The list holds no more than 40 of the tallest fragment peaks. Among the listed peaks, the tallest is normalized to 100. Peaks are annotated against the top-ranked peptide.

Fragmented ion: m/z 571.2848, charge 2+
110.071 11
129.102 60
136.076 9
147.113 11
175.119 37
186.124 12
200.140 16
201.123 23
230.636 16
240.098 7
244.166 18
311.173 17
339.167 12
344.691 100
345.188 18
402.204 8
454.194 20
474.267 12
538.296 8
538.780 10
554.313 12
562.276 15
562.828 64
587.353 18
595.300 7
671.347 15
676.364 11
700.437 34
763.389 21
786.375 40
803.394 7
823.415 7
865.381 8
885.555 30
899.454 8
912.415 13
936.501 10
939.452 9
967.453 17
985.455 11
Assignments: no assignments
First choice: none found

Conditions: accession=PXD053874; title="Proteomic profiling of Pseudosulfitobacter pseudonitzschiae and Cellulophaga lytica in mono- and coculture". The study covers Cellulophaga lytica and Pseudosulfitobacter pseudonitzschiae. Conditions of this sample: material: cells from agar colonies; medium: RMAR agar (1.2% agar). Digestion of the proteins employed trypsin. Tandem mass spectra were obtained on Orbitrap Exploris 480 by means of HCD fragmentation.